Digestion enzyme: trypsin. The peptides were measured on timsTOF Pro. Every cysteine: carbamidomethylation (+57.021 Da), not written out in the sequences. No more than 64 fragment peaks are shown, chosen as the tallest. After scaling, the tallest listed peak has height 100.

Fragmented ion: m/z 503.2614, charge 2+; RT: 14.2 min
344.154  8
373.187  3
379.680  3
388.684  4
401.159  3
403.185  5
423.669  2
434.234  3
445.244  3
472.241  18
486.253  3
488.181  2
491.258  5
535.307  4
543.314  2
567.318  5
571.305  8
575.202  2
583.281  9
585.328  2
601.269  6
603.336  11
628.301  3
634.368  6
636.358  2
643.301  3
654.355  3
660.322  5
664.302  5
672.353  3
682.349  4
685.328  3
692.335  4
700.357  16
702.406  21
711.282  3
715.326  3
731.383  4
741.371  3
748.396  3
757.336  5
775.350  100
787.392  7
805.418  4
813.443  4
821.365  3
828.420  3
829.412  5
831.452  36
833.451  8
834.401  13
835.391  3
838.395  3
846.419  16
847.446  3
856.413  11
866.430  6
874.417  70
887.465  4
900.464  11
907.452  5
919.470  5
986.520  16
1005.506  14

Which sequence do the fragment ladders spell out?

Neutral precursor mass: 1004.508 Da, from m/z 503.2614 at charge 2+.

With water plus a proton (19.018) as the starting point, the y ladder from the C-terminus reads:
y(n) 603.336: +584.318 = an open gap
y(n) 702.406: +99.070 = V
y(n) 831.452: +129.046 = E
Remaining mass between the last y ion and MH+: 174.06 = tentatively S + S

b ions read from the N-terminal end; the starting point is a proton (1.007):
b(n) 403.185: +402.178 = an open gap
b(n) 660.322: +257.137 = perhaps E + K, or R + T (order unknown)
b(n) 775.350: +115.028 = D
b(n) 874.417: +99.067 = V
Taking water and the last b ion from MH+ leaves 113.09 = L/I

Result: (174.06 Da)EV(257.137 Da)DVL, incomplete where a mass is shown. L stands for leucine or isoleucine, which have the same mass.

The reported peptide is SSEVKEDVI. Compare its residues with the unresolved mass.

174.06 Da is SS, whose residues add up to 174.064.
257.137 Da is KE, whose residues add up to 257.138.
Its calculated mass is 1004.503 Da, and the precursor gives 1004.508.

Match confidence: 99%
Ions assigned:
- b4, 403.19
- internal-VKED, 472.24
- y5-18, 585.33
- y5, 603.34
- b6-17, 643.30
- b6, 660.32
- y6, 702.41
- b7-18, 757.34
- b7, 775.35
- y7-18, 813.44
- y7, 831.45
- a8, 846.42
- b8-18, 856.41
- b8, 874.42
- y8-18, 900.46